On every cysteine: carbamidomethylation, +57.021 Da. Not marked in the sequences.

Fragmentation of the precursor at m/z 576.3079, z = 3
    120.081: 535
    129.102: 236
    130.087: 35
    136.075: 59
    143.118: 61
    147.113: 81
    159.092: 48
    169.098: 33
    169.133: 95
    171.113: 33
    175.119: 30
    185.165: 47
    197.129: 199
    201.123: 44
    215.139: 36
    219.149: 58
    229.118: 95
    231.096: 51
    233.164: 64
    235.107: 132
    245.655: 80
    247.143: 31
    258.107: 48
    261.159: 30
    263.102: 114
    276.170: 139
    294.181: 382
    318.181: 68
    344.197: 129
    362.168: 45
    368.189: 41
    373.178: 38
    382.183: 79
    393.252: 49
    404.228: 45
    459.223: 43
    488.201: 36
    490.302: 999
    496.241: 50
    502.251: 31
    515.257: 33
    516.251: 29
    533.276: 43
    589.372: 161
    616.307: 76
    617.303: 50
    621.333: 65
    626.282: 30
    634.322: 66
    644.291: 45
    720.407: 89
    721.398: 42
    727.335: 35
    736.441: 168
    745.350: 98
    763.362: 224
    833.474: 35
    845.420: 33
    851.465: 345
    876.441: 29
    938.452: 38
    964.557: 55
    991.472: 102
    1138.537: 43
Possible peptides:
1. FKQETEIDFVPVFK: 99%
Modifications: none
Chemical formula: C83H123N17O23
Calculated mass: 1725.8978 Da
Precursor mass error: +2.4 ppm
Share of listed intensity explained: 82%
Annotation: immonium F (120.081), y1-H2O (129.102), y1-NH3 (130.087), y1 (147.113), y3++ (197.129), internal ID-CO (201.123), internal FV-CO (219.149), internal ID (229.118), internal ET (231.096), internal DF-CO (235.107), y4++ (245.655), internal FV (247.143), internal QE (258.107), internal DF (263.102), b2 (276.170), y2 (294.181), internal FVP (344.197), internal DFV (362.168), b6-H2O++ (373.178), b6++ (382.183), y3 (393.252), b3 (404.228), internal DFVP (459.223), internal QETE (488.201), y4 (490.302), b8++ (496.241), b4-H2O (515.257), b4-NH3 (516.251), b4 (533.276), y5 (589.372), b5-H2O (616.307), b5 (634.322), y6 (736.441), b6-H2O (745.350), b6 (763.362), y7 (851.465), b7 (876.441), y8 (964.557), b8 (991.472), b9 (1138.537)

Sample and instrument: The sample was taken from Psylliodes chrysocephalus. The study asks whether the microRNA pathway regulates obligatory summer dormancy (aestivation) in the cabbage stem flea beetle. Female adults fed dsRNA against Dicer-1 and Drosha, or control dsRNA against GFP, were sampled before aestivation (5 days) and during aestivation (15 days), with controls also at 30 days. Whole-body proteomes were compared by label-free quantification. The sample: material: whole body, adult females (pool of 4). The peptides result from digestion with trypsin. Tandem mass spectra were obtained on Q Exactive by means of HCD fragmentation.